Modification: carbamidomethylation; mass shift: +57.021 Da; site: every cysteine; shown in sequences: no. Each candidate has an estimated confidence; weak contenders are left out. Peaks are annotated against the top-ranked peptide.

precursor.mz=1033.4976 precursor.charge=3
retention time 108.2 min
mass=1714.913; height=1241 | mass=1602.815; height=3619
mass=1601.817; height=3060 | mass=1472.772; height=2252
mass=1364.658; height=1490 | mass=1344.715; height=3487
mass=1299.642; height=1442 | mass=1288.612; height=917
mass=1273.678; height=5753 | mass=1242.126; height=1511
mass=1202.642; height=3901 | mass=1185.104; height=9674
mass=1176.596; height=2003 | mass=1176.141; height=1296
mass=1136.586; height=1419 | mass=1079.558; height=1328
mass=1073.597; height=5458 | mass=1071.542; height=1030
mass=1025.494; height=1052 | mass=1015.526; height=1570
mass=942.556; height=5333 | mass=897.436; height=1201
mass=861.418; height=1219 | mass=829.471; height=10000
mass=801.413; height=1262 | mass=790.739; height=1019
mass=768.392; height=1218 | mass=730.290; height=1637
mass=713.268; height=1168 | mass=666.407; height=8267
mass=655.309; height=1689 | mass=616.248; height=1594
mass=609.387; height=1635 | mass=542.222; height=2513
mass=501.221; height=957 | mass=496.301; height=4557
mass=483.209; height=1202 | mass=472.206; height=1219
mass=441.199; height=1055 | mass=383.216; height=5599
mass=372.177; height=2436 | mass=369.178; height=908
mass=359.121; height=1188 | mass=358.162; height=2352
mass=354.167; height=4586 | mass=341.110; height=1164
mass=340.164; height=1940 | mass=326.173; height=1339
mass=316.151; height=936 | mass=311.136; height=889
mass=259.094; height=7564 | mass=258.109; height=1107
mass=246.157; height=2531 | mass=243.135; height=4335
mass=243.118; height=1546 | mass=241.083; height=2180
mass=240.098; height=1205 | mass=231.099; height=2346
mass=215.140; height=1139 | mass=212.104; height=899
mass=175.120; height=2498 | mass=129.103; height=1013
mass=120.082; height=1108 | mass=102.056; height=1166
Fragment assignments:
| m/z | ion |
|---|---|
| 175.120 | y1 +R |
| 246.157 | y2 +A |
| 383.216 | y3 +H |
| 496.301 | y4 +I |
| 609.387 | y5 +L |
| 666.407 | y6 +G |
| 829.471 | y7 +Y |
| 942.556 | y8 +L |
| 1073.597 | y9 +M |
| 1202.642 | y10 +E |
| 1273.678 | y11 +A |
| 1344.715 | y12 +A |
| 1472.772 | y13 +Q |
| 1601.817 | y14 +E |
| 801.413 | y14^2+ |
| 1714.913 | y15 +I |
| 1015.526 | y18^2+ +SDL |
| 1079.558 | y19^2+ +Q |
| 1136.586 | y20^2+ +N |
| 1185.104 | y21^2+ +P |
| 1242.126 | y22^2+ +N |
| 1299.642 | y23^2+ +D |
| 259.094 | b2 +EE |
| 372.177 | b3 +L |
| 501.221 | b4 +E |
| 616.248 | b5 +D |
| 730.290 | b6 +N |
| 1176.596 | y21-17^2+ |
| 241.083 | b2-18 |
| 354.167 | b3-18 |
| 483.209 | b4-18 |
| 713.268 | b6-17 |
| 102.056 | a1 |
| 231.099 | a2 |
| 212.104 | internal NP |
| 215.140 | internal EL-28 |
| 240.098 | internal EQ-18 |
| 243.135 | internal EL |
| 258.109 | internal EQ |
| 316.151 | internal SDL |
| 340.164 | internal PNQ |
| 341.110 | internal EDN-18 |
| 358.162 | internal LED |
| 359.121 | internal EDN |
| 472.206 | internal LEDN |
| 542.222 | internal PNQSD |
| 655.309 | internal PNQSDL |
| 1602.815 | y14 13C |
Proposed peptides:
1. EELEDNPNQSDLIEQAAEMLYGLIHAR, probability 99%
Mods: none
Formula: C132H208N36O48S
Calculated monoisotopic mass: 3097.4662 Da
Precursor error: +1.5 ppm
Share of listed intensity explained: 88%
Bonds covered: 23 of 26
Organism: Homo sapiens
Order not fixed by the main ion series: S10-L12

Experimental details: Biological source: Homo sapiens. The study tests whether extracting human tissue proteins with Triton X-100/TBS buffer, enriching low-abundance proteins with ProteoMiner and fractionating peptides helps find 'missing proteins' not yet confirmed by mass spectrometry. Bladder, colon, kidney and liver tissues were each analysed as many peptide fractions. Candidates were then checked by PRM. Recorded for this sample: material: bladder tissue; method: LC-MS/MS, Q Exactive HF. The fragmentation method was HCD.